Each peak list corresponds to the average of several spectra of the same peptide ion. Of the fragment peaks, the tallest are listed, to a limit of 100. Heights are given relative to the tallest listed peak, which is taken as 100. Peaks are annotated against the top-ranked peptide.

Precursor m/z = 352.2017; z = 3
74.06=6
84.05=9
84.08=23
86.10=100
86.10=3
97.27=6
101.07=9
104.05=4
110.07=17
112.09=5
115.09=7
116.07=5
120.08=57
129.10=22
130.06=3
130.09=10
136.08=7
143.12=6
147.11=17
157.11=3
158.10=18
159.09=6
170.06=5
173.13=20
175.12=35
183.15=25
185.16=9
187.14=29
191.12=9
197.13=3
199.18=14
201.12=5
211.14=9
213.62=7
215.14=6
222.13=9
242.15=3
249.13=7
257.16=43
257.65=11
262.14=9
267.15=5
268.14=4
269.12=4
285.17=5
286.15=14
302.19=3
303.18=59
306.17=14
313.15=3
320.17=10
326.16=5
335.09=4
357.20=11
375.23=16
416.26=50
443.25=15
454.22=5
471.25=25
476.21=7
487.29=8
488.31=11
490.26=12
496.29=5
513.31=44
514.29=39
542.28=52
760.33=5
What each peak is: y1 = 175.12 | y2 = 303.18 | y3 = 416.26 | y4 = 513.31 | y4^2 = 257.16 | b4 = 471.25 | b5 = 542.28 | b6^2 = 320.17 | y1-H2O = 157.11 | y2-H2O = 285.17 | y2-NH3 = 286.15 | y4-NH3 = 496.29 | b2-NH3 = 326.16 | b4-NH3 = 454.22 | a4 = 443.25 | a5 = 514.29 | PI-CO internal = 183.15 | PI internal = 211.14 | IQ internal = 242.15 | imm(Q-NH3) = 84.05 | imm(L/I) = 86.10 | imm(Q) = 101.07 | imm(R-NH3) = 112.09 | imm(W) = 159.09
Peptide candidates:
* WRGAAPIQR (confidence 99%)
PTMs: none
Theoretical neutral mass: 1053.5832 Da
Bond coverage: 5 of 8
Species: Escherichia coli
Order taken from the database: W1-A4

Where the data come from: organism=Escherichia coli. Precursor fragmentation: HCD.